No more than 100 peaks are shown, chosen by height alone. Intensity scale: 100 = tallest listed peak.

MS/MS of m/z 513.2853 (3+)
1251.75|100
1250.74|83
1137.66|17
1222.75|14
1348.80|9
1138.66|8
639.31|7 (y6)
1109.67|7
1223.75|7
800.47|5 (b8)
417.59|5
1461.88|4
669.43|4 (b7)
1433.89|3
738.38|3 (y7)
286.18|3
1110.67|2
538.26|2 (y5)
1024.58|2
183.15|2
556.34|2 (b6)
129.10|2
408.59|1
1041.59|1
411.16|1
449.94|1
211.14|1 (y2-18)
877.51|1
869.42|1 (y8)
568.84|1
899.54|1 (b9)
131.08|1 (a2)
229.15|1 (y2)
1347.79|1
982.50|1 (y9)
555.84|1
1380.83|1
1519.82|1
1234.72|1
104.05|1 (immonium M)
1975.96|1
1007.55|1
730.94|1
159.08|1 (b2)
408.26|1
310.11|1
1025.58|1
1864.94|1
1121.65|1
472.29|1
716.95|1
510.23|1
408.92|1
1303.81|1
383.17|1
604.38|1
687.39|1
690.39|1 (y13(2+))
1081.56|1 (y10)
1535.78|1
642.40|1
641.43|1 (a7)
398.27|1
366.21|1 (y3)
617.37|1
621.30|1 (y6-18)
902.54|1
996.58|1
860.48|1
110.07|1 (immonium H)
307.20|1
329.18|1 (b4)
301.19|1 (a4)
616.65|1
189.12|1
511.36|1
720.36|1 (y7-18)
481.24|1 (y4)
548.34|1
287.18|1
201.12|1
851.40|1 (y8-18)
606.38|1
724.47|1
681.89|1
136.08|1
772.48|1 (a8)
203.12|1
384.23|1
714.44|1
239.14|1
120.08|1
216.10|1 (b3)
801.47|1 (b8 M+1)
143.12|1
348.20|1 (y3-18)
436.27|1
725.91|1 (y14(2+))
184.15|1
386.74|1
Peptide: SAGIKVIMVTGDHPI (90%)
Modified residues: none; Molecular formula: C68H116N18O20S; Monoisotopic mass: 1536.8334 Da; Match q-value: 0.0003; Precursor neutral mass: 1536.834 Da; Residues whose order the peaks leave open: P14-I15
Probable second peptide in the scan: GVARHISRFILPIG (3+), giving 189.12 (y2), 286.18 (y3), 384.23 (b4), 877.51 (b8), 902.54 (y8), 1024.58 (b9), 1137.66 (b10), 1250.74 (b11), 1347.79 (b12)

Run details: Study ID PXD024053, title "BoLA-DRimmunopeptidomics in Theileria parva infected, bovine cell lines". Source species: Bos taurus. Proteolytic digestion was not part of the sample preparation.